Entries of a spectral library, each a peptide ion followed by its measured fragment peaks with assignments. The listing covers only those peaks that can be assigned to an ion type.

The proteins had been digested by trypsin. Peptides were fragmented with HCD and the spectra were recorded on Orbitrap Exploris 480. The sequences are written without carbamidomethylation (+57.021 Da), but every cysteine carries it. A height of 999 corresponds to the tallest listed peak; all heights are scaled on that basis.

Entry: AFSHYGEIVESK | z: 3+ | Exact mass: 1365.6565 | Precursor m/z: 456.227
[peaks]
(102.055, 215) [immonium E]
(110.072, 319) [immonium H]
(120.081, 999) [immonium F]
(129.102, 784) [y1-H2O]
(130.087, 159) [y1-NH3]
(136.076, 618) [immonium Y]
(147.113, 275) [y1]
(173.093, 74) [y3-H2O²⁺]
(191.118, 403) [a2]
(216.134, 97) [y2-H2O]
(219.113, 70) [b2]
(225.098, 264) [int SH]
(234.145, 265) [y2]
(345.176, 149) [y3-H2O]
(363.188, 118) [y3]
(388.162, 69) [int SHY]
(462.257, 173) [y4]
(531.271, 136) [y9²⁺]
(574.783, 210) [y10²⁺]
(648.315, 114) [y11²⁺]
(648.817, 117) [y11²⁺ M+1]
(761.405, 163) [y7]
(792.332, 150) [b7]
(924.467, 212) [y8]
Conf.: very strong